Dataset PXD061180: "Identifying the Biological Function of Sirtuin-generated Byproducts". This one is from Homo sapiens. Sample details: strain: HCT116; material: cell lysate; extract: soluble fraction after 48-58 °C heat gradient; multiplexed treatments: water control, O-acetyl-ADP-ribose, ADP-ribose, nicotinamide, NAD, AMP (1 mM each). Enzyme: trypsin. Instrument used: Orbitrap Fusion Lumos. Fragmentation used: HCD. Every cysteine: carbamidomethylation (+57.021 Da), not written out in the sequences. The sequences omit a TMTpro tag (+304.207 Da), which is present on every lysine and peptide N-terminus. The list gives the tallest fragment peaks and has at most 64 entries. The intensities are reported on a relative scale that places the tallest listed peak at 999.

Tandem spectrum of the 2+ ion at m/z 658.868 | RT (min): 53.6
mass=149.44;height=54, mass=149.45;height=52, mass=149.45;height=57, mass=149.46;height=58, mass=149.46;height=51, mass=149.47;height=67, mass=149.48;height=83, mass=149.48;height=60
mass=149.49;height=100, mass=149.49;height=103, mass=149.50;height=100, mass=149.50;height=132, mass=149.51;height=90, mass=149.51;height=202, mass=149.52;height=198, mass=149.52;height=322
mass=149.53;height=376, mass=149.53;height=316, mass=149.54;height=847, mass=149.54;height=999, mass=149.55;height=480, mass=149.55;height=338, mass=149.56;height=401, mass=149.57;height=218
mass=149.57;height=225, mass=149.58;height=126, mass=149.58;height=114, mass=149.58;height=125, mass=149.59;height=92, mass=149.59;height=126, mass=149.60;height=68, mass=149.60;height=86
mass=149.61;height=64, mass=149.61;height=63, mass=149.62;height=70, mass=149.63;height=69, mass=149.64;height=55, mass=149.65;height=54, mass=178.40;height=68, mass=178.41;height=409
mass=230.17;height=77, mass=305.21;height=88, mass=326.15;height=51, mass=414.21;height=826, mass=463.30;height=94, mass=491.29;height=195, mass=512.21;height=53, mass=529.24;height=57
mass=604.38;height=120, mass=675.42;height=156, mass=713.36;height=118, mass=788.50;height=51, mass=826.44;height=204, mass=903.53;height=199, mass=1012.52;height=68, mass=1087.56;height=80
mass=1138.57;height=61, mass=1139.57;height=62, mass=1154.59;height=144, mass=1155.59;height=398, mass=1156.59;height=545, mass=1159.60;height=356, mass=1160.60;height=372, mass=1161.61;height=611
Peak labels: {"414.21": "y4", "529.24": "y5 +D", "713.36": "y7 +AI", "826.44": "y8 +L", "491.29": "b1 +W", "604.38": "b2 +L", "675.42": "b3 +A", "788.50": "b4 +I", "903.53": "b5 +D", "326.15": "y3-NH3", "512.21": "y5-NH3", "463.30": "a1", "305.21": "cleaved tag"}
Call: WLAIDAN(-nh3)AR
Confidence: 0.65
Neutral mass: 1315.721 Da